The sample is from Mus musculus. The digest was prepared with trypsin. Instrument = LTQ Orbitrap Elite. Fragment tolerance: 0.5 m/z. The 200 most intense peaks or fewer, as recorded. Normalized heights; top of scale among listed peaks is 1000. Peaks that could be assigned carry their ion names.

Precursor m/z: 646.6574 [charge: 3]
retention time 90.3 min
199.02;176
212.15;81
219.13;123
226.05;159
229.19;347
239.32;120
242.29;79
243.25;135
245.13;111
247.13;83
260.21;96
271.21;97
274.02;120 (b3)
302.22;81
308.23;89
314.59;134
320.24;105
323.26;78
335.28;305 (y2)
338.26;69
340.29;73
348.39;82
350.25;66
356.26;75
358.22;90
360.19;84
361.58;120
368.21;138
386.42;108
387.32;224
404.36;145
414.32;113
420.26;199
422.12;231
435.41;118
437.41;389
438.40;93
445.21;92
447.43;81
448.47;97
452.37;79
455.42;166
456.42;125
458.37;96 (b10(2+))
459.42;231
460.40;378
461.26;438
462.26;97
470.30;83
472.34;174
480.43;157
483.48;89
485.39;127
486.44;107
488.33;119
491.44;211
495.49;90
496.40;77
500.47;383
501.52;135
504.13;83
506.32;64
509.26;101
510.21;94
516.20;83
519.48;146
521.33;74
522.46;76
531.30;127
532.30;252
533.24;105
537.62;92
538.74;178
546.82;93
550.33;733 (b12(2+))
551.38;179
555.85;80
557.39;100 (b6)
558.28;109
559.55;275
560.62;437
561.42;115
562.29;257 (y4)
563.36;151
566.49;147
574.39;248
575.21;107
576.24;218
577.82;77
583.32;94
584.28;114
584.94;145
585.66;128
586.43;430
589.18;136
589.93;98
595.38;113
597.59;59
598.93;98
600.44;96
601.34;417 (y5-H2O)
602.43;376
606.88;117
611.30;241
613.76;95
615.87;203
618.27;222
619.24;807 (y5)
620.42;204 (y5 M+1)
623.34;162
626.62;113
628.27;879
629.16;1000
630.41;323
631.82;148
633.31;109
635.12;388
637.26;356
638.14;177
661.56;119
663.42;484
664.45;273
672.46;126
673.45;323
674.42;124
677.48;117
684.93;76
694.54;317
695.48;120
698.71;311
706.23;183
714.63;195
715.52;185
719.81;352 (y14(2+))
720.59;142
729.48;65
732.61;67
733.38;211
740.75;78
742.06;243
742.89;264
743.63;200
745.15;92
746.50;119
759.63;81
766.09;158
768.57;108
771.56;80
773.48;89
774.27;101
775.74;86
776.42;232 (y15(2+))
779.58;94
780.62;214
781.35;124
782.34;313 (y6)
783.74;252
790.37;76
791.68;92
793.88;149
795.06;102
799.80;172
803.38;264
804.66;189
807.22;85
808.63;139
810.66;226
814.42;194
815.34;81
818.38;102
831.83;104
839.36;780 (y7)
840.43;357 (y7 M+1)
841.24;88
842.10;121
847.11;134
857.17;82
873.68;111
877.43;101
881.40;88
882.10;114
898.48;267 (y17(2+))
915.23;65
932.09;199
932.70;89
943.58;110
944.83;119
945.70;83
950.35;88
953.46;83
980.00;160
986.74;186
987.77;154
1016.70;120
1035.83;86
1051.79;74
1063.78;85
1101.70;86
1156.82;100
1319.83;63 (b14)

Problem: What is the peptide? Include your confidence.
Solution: AAMLLGSVGDALGYGNIC(cam)R, 0.99

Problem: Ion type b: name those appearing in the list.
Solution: b3, b6, b10, b12 and b14.

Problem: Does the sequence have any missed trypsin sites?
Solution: There are none.